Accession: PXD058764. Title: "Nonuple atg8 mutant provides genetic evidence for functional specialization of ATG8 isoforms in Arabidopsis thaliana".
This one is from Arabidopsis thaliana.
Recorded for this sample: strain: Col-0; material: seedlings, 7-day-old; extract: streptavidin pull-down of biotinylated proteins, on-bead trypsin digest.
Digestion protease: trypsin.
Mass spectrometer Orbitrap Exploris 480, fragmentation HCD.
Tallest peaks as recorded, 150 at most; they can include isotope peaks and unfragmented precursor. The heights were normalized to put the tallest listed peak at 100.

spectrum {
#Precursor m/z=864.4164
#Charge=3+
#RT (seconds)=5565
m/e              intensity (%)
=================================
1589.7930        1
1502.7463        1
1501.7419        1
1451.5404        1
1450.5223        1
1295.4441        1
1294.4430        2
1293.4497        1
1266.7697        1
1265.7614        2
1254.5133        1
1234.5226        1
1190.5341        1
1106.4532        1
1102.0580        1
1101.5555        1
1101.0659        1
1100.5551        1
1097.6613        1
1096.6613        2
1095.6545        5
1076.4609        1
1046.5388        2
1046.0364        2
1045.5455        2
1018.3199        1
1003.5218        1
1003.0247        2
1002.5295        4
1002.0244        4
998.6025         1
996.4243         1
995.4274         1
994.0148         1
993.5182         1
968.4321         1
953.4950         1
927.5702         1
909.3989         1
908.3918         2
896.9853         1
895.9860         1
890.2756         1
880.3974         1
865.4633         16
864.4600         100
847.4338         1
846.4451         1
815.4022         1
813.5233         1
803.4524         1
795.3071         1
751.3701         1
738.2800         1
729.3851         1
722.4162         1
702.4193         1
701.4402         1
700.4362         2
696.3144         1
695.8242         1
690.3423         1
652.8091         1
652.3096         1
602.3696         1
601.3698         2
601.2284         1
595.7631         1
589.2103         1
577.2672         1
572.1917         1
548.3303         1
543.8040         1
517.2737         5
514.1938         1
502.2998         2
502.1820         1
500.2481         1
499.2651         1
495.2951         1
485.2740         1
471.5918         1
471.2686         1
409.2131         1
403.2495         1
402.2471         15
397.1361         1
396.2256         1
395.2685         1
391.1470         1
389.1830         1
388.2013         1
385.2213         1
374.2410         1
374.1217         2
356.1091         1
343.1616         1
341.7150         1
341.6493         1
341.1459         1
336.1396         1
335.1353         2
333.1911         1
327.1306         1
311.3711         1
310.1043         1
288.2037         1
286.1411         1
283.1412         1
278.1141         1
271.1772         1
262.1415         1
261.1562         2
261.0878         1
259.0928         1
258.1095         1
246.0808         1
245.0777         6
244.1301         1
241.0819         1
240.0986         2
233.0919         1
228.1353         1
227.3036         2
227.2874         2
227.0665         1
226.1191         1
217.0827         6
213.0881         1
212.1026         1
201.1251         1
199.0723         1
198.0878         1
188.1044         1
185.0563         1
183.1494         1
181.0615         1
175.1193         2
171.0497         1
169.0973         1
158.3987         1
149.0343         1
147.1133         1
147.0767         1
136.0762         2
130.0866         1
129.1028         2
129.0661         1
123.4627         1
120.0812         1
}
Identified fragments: 147.11 y1; 261.16 y2; 374.24 y3; 502.30 y4; 601.37 y5; 700.44 y6; 813.52 y7; 927.57 y8; 998.60 y9; 1095.65 y10; 548.33 y10++; 1265.76 y12; 895.99 y16++; 953.50 y17++; 1002.02 y18++; 1045.55 y19++; 245.08 b2; 374.12 b3; 502.18 b4; 589.21 b5; 129.10 y1-H2O; 130.09 y1-NH3; 244.13 y2-NH3; 485.27 y4-NH3; 993.52 y18-NH3++; 1100.56 y20-H2O++; 1101.07 y20-NH3++; 227.07 b2-H2O; 356.11 b3-H2O; 572.19 b5-NH3; 217.08 a2; 283.14 int(PAN); 396.23 int(LPAN); 495.30 int(PANIV); 514.19 int(PDWD); 601.23 int(PDWDS); 246.08 b2 iso1; 602.37 y5 iso1; 701.44 y6 iso1; 994.01 y18-NH3++ iso1; 1002.53 y18++ iso1; 1003.02 y18++ iso2; 1003.52 y18++ iso3; 1096.66 y10 iso1; 1097.66 y10 iso2; 1266.77 y12 iso1
Best candidate: DEEQSPDWDSHGLPANIVVQLNK
Probability correct: 0.99
Lower-ranked matches: none in contention
Modified residues: none | Mass error: -1.0 ppm | Bonds covered: 17 of 22 | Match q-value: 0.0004 | Observed mass: 2590.227 Da | Cleavage: one end was not made by the enzyme | Order not shown by the fragments: D1-E2, W8-H11, G12-L13